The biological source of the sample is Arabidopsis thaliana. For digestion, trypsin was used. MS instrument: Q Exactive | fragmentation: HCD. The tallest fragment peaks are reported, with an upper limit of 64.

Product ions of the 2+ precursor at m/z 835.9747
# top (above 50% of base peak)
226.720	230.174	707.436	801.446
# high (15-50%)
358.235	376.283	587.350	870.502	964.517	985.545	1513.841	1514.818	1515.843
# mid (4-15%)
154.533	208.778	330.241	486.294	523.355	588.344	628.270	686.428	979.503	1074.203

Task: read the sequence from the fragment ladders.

The neutral mass is 1669.935 Da for the 2+ precursor at m/z 835.9747.

The y series is read from the C-terminus and starts from water plus a proton (19.018):
y1 376.283: +357.265 = K(+229.16)
y2 523.355: +147.072 = F
y4 707.436: +184.081 = possibly P + S (order not shown)
y5 870.502: +163.066 = Y
y6 985.545: +115.043 = D
Gap from the last y ion to MH+: 685.40 = a gap of unknown composition

Reading the b ions from the N-terminus, with a proton (1.007) as the start:
b1 358.235: +357.228 = Q with the terminal +229.16
b2 486.294: +128.059 = Q
b3 587.350: +101.056 = T
b4 686.428: +99.078 = V
b5 801.446: +115.018 = D
b6 964.517: +163.071 = Y

What the steps support is (+229.16)-QQTVDY<gap 184.081>FK(+229.16); they leave the rest open.

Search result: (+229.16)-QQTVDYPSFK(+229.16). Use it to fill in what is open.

PS accounts for the 184.081 gap (calc. 184.085).
The peptide's calculated mass is 1669.908 Da.

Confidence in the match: 99%
Peak assignments:
230.174: cleaved tag
801.446: b5+
707.436: y4+
870.502: y5+
358.235: b1+
376.283: y1+
587.350: b3+
985.545: y6+
964.517: b6+
486.294: b2+
686.428: b4+
588.344: b3+ iso1
523.355: y2+
330.241: a1+